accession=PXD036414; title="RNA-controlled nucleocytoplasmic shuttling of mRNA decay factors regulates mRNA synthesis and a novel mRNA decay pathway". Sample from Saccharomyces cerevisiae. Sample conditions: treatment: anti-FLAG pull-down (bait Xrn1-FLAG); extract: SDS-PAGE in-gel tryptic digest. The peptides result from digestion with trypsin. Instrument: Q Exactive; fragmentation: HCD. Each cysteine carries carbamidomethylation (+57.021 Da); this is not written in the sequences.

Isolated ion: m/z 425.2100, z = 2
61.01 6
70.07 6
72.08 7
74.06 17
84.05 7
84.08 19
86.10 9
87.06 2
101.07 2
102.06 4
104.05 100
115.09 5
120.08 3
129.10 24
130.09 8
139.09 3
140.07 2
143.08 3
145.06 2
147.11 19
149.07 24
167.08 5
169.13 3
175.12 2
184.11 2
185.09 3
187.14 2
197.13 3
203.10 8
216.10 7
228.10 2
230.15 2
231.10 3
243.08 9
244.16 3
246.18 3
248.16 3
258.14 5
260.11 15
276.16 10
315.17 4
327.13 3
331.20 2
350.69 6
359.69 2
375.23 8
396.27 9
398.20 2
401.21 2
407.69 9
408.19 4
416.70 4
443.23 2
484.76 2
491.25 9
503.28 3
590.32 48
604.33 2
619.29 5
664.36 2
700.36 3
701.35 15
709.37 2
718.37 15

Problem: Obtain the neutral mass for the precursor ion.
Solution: 848.405 Da. Working: subtract the proton mass 1.00728 from the m/z, then multiply by 2.

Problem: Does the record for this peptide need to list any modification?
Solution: No reportable modification.

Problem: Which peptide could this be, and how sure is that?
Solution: MQSQVEK
Posterior probability: 0.99

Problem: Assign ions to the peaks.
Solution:
147.11: y1
276.16: y2
375.23: y3
503.28: y4
590.32: y5
718.37: y6
359.69: y6^2
260.11: b2
129.10: y1-H2O
130.09: y1-NH3
258.14: y2-H2O
700.36: y6-H2O
701.35: y6-NH3
350.69: y6-H2O^2
243.08: b2-NH3
416.70: parent-NH3^2
216.10: internal QS
315.17: internal SQV
443.23: internal QSQV
72.08: V immonium
84.05: E-H2O immonium
84.08: K-NH3 immonium
101.07: Q immonium
102.06: E immonium
104.05: M immonium

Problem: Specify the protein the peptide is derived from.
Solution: Deadenylation-dependent mRNA-decapping factor PAT1 (PAT1, P25644), residues 353 to 359.

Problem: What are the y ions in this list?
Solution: y1, y2, y3, y4, y5 and y6.

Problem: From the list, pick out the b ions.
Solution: b2.

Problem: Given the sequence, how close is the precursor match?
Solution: Referenced to the computed m/z of 425.2104, the error is -0.9 ppm.